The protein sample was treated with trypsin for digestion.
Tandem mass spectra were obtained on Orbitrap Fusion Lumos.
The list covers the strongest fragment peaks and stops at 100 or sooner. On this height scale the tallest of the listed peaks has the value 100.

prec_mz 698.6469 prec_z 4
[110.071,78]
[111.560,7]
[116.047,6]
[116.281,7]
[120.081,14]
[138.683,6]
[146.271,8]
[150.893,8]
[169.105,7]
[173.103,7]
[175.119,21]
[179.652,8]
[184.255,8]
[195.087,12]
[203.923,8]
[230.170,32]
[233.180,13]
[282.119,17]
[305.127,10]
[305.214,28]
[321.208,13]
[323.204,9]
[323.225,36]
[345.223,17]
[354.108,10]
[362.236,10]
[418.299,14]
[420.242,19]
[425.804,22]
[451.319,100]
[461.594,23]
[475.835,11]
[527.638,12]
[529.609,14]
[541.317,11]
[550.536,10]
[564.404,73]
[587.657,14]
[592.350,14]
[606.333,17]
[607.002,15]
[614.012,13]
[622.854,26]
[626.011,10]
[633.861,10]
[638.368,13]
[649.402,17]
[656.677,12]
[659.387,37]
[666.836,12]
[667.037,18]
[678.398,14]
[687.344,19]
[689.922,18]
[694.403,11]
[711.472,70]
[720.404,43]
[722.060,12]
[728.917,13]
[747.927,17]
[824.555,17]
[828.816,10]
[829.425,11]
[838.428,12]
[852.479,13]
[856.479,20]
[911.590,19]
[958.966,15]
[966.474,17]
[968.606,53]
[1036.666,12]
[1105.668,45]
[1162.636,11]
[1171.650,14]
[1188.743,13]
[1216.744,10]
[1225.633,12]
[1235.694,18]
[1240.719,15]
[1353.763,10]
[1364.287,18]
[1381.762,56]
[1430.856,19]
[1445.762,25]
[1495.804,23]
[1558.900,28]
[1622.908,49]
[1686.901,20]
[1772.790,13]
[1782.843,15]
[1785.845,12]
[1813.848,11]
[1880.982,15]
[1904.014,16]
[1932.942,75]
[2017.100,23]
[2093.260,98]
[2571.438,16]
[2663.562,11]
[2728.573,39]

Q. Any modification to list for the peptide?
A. Yes - a TMTpro tag on the N-terminus, a TMTpro tag on K2, oxidation on M5, oxidation on M6 and a TMTpro tag on K16.

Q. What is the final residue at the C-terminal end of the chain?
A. K, that is, lysine.

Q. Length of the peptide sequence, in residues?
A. Residues: 16.

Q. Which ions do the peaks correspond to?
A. {"immonium H": 110.071, "immonium F": 120.081, "internal HGS": 282.119, "cleaved tag": 305.214, "b1": 418.299, "b2^2+": 425.804, "y1": 451.319, "y2": 564.404, "b5^2+": 592.350, "b12^3+": 656.677, "y3": 711.472, "y4": 824.555, "y5": 911.590, "y6": 968.606, "b4": 1036.666, "y7": 1105.668, "b7-64": 1381.762, "b7": 1445.762, "b9-64": 1622.908, "b9": 1686.901, "b11": 1880.982, "b12-64": 1904.014, "b13-64": 2017.100}

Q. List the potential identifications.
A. (+304.21)-LK(+304.21)GEM(+15.99)M(+15.99)DLQHGSLFLK(+304.21)
Assignment confidence: 99%
Could also be: nothing close

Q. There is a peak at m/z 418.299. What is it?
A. The ion b1 gives the peak at m/z 418.299; it corresponds to the first residue (L), charge 1+.

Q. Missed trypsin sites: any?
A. Missed after K2; count 1.

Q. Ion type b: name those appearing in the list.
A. b1, b2, b4, b5, b7, b9, b11 and b12.

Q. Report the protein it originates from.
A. L-lactate dehydrogenase A chain (Ldha, P06151), residues 58 to 73.